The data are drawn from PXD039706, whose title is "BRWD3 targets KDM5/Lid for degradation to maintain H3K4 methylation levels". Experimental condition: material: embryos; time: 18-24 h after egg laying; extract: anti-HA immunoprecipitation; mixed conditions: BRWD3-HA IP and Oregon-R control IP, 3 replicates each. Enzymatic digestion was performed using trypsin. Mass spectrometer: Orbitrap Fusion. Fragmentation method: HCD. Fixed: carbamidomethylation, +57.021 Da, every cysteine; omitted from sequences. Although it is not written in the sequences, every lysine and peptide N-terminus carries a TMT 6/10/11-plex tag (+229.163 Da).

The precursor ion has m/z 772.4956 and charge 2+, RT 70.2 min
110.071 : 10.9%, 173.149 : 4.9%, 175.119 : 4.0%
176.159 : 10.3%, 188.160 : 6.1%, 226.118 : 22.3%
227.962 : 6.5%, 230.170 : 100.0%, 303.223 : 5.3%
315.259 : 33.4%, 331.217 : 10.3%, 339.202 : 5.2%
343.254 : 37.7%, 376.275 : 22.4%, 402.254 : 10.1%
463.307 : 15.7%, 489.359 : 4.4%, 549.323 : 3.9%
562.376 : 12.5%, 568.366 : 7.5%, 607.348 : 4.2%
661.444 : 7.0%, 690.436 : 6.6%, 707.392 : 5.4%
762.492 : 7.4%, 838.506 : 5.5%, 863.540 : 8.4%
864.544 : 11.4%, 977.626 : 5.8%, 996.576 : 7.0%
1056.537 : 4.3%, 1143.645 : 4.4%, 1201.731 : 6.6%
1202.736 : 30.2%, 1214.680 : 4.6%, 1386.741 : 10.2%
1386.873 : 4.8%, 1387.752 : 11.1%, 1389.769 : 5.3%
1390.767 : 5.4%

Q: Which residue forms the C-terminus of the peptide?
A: K = lysine.

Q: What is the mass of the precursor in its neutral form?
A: The value is 1542.977 Da, the product of (m/z − 1.00728) and 2.

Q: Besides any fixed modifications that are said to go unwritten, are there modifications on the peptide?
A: No modification to report.

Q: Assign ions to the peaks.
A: intact tag at 230.170; a1 at 315.259; internal PQI at 339.202; b1 at 343.254; y1 at 376.275; y2 at 463.307; y3 at 562.376; b3 at 568.366; y4 at 661.444; y5 at 762.492; y6 at 863.540; y9 at 1201.731

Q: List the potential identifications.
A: LPQITTVVSK
ID confidence: 99%
Other contenders: none close

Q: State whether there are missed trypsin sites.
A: Count: 0.

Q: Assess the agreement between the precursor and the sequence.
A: The error is +1.0 ppm, given a calculated m/z of 772.4948.

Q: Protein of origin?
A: MIP13274p (CG32306-RD, D0IQG5), residues 1796 to 1805 (shared; other genes: 2).